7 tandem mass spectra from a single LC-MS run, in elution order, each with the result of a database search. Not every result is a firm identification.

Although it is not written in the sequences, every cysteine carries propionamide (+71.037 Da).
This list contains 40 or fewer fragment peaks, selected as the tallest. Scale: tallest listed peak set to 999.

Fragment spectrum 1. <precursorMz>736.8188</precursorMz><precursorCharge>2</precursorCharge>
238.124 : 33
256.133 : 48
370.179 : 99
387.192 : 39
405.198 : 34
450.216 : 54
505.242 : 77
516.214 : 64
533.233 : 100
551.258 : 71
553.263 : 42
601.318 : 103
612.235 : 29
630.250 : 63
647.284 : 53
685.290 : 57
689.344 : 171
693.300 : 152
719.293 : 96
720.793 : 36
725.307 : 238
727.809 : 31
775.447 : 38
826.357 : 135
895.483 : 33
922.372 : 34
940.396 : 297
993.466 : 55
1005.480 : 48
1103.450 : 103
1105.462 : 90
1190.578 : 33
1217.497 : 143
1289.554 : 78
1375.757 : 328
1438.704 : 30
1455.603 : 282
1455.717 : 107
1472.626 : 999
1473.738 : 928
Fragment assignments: 256.133 (b3), 370.179 (b4), 450.216 (y3), 505.242 (a5), 516.214 (b5-NH3), 533.233 (b5), 551.258 (y4), 630.250 (b6-NH3), 647.284 (b6), 693.300 (y11++), 725.307 (y5), 727.809 (p-H2O++), 826.357 (y6), 922.372 (b8), 940.396 (y7), 1103.450 (y8), 1217.497 (y9), 1472.626 (p)
Ranked matches:
#1 SPANYNTCTTCR (prob. 0.99)
PTMs: only the fixed ones; Precursor error: +3.2 ppm; Organism: Homo sapiens; Neutral mass: 1471.623 Da

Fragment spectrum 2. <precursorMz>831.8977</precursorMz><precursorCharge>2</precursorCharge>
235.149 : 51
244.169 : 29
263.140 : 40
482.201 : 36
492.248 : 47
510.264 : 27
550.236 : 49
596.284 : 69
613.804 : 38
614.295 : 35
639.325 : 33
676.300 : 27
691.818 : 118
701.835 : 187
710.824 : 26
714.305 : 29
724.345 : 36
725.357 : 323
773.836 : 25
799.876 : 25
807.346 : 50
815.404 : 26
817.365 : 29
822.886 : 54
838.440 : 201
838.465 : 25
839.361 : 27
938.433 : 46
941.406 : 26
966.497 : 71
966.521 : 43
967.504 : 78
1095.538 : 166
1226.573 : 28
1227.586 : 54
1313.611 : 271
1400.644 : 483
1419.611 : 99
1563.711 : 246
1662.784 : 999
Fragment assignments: 244.169 (y2), 263.140 (b2), 482.201 (int SQHE), 492.248 (y4-H2O), 510.264 (y4), 550.236 (b5-H2O), 613.804 (y10++), 691.818 (y12-H2O++), 725.357 (y6), 773.836 (y13-NH3++), 807.346 (b7-H2O), 822.886 (p-H2O++), 838.440 (y7), 938.433 (b8), 966.497 (y8), 967.504 (y8 iso1), 1095.538 (y9), 1226.573 (y10), 1313.611 (y11), 1400.644 (y12), 1419.611 (b12), 1563.711 (y13), 1662.784 (p)
Ranked matches:
#1 VYSSMEQLSQHEPK (prob. 0.99)
PTMs: none; Precursor error: +5.4 ppm; Organism: Homo sapiens; Neutral mass: 1661.781 Da

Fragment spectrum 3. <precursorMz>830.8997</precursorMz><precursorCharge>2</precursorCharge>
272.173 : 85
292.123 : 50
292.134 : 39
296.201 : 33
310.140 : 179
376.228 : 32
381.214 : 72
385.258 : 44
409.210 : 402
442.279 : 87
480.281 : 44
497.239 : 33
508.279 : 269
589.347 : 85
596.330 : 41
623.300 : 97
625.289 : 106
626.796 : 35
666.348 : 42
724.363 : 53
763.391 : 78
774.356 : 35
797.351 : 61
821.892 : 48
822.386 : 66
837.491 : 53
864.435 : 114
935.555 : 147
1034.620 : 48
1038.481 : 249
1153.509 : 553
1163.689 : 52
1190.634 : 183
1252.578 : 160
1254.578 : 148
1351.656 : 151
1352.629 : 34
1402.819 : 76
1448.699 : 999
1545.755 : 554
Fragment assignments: 272.173 (y2), 292.134 (b3-H2O), 310.140 (b3), 381.214 (a4), 385.258 (y3), 409.210 (b4), 442.279 (y4), 480.281 (a5), 508.279 (b5), 589.347 (y5), 623.300 (b6), 626.796 (y10++), 763.391 (y6), 797.351 (b7), 821.892 (p-H2O++), 822.386 (p-NH3++), 864.435 (y7), 1038.481 (y8), 1153.509 (y9), 1252.578 (y10), 1351.656 (y11), 1448.699 (y12), 1545.755 (y13)
Ranked matches:
#1 DPPVVDCTCFGLPR (prob. 0.99)
PTMs: only the fixed ones; Precursor error: +6.0 ppm; Organism: Homo sapiens; Neutral mass: 1659.785 Da

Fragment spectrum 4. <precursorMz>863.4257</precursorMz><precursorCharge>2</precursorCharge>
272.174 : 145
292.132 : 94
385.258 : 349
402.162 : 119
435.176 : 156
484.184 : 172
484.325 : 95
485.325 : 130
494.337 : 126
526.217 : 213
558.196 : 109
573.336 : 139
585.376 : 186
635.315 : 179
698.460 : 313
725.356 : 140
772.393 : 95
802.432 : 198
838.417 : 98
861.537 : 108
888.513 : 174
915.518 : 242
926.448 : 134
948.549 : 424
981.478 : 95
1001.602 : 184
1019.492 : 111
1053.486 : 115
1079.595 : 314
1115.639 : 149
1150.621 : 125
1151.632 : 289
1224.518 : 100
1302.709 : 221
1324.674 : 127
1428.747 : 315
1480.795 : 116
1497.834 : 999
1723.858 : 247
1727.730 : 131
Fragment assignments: 272.174 (y2), 385.258 (y3), 402.162 (b4), 484.325 (y4), 558.196 (b5-H2O), 585.376 (y5), 698.460 (y6), 948.549 (y8), 1079.595 (y9), 1150.621 (y10), 1224.518 (b11-H2O), 1324.674 (y11)
Ranked matches:
#1 GDQTCAMSYLTVLPR (prob. 0.99)
PTMs: only the fixed ones; Precursor error: +8.3 ppm; Organism: Homo sapiens; Neutral mass: 1724.837 Da

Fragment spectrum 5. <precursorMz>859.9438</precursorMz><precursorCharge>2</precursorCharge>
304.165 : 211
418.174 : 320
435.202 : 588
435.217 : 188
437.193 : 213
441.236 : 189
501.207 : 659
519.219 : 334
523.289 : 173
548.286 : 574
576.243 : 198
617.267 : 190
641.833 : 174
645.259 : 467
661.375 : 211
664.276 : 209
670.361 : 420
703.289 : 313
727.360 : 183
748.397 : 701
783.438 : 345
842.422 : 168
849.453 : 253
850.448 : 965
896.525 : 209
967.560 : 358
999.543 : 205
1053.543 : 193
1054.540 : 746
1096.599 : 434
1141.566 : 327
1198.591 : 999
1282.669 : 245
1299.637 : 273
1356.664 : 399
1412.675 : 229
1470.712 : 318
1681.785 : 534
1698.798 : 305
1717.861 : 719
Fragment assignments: 523.289 (y4), 641.833 (y11++), 670.361 (y5), 727.360 (y13-NH3++), 783.438 (y6), 896.525 (y7), 967.560 (y8), 1096.599 (y9), 1282.669 (y11)
Ranked matches:
#1 FTTSGEEALIFQTFK (prob. 0.99)
PTMs: none; Precursor error: +9.7 ppm; Organism: Homo sapiens; Neutral mass: 1717.873 Da

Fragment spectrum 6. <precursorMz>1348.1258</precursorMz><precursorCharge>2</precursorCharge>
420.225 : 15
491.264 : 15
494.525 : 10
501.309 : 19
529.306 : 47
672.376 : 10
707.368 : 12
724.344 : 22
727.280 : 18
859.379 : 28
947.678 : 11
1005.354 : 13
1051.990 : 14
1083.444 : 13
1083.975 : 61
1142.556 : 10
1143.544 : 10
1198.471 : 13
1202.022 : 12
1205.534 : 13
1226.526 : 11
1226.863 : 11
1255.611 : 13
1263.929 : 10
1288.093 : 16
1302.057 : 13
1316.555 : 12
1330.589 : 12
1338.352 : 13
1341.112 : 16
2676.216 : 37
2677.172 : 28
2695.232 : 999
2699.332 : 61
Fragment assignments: 420.225 (y4), 491.264 (y5), 501.309 (a5), 529.306 (b5), 1142.556 (b11)
Ranked matches:
#1 SSLQLPAWGSDSLQDSWCTAAGTSR (prob. 0.60)
Neutral mass: 2694.237 Da

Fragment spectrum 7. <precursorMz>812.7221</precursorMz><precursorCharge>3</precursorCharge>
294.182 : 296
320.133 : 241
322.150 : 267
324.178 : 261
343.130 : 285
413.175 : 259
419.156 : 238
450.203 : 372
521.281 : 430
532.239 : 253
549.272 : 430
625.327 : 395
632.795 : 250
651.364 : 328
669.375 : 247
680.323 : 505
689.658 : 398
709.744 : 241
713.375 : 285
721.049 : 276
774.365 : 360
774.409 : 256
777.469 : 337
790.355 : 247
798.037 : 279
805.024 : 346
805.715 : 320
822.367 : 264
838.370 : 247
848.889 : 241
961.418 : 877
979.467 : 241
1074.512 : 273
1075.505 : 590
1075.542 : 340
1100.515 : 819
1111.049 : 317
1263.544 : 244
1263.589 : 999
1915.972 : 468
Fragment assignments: 419.156 (b4-NH3), 532.239 (b5-NH3), 549.272 (b5), 961.418 (b9), 1074.512 (b10), 1100.515 (y8), 1111.049 (y18++), 1263.589 (y9)
Ranked matches:
#1 SQYGLPEDAIVYCNFNQLYK (prob. 0.90)
PTMs: only the fixed ones; Precursor error: -0.9 ppm; Organism: Homo sapiens; Neutral mass: 2435.144 Da

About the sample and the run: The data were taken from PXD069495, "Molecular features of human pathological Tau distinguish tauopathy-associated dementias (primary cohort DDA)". The sample was sourced from Homo sapiens. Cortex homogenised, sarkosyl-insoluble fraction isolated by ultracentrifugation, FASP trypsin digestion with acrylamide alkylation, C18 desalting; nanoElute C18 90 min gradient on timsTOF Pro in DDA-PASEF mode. The sample: material: cerebral cortex; clinical group: chronic traumatic encephalopathy; extract: sarkosyl-insoluble fraction. The digest was prepared with trypsin. Measured on timsTOF Pro.